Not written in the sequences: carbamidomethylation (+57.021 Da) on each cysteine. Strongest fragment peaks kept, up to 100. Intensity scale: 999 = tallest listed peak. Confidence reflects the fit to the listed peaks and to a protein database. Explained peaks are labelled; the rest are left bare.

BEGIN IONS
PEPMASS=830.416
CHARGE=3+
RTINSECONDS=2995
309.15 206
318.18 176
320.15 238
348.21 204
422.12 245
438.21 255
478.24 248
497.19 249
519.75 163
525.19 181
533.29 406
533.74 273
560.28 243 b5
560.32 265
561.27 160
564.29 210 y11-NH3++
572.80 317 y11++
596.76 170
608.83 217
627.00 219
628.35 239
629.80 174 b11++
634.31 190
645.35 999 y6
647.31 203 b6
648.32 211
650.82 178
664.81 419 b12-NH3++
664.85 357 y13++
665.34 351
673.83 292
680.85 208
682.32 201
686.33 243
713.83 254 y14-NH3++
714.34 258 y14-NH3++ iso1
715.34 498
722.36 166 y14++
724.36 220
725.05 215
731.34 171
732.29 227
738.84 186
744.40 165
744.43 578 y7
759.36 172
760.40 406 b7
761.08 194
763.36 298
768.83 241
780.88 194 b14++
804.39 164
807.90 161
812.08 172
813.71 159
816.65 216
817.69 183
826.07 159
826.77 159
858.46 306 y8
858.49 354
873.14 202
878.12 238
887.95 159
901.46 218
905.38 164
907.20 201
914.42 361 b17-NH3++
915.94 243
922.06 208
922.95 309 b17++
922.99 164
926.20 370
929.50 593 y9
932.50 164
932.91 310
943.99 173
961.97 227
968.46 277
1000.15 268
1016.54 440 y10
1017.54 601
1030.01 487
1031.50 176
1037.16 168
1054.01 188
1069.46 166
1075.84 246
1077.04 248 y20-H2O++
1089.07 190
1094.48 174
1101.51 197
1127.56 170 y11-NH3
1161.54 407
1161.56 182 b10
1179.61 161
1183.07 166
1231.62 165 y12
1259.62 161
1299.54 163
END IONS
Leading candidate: NGFIQSLK[+43.0058]DDPSQSANVLGEAQK
Est. probability: 90%
Modified residues: carbamylation on K8
Explained intensity: 30%
Source protein: Immunoglobulin G-binding protein A (spa, P38507)
Residues: 62-84
Taxon: Staphylococcus aureus
Precursor neutral mass: 2488.226 Da
Order not fixed by the main ion series: N1-Q5, K8-D9, L18-K23

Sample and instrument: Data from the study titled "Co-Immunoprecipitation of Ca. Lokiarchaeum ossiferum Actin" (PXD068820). Species: Candidatus Lokiarchaeum ossiferum. Conditions of this sample: material: formaldehyde-crosslinked cell lysate; treatment: anti-Lokiactin antibody pull-down; extract: immunoprecipitation, on-bead digest. Proteolysis was carried out with trypsin. Instrument | timsTOF HT.